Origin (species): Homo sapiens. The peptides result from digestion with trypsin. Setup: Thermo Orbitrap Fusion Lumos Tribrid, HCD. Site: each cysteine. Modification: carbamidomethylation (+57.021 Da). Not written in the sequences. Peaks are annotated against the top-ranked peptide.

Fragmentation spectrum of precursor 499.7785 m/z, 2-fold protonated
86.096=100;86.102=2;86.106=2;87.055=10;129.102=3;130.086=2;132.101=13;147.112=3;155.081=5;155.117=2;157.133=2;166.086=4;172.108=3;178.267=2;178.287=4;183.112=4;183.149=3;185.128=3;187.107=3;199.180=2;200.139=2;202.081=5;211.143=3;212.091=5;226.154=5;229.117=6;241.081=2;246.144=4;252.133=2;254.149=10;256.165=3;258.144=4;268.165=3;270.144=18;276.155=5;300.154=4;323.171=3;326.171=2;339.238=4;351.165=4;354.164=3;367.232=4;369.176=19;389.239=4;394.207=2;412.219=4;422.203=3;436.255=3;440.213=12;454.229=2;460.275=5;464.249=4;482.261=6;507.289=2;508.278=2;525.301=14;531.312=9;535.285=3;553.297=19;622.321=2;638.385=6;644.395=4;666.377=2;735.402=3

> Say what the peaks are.
132.101 y_1+; 246.144 y_2+; 211.143 b_2+; 268.165 b_3+; 367.232 b_4+; 482.261 b_5+; 553.297 b_6+; 666.377 b_7+; 229.117 y_2-NH3+; 464.249 b_5-H2O+; 535.285 b_6-H2O+; 735.402 b_8-H2O+; 183.149 a_2+; 339.238 a_4+; 525.301 a_6+; 638.385 a_7+; 155.081 PG internal; 157.133 AL-CO internal; 185.128 AL internal; 202.081 SN internal; 254.149 PGV internal; 300.154 DAL internal; 369.176 PGVD internal; 440.213 PGVDA internal; 86.096 immonium L/I; 87.055 immonium N

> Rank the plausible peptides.
LPGVDALSNI (99%)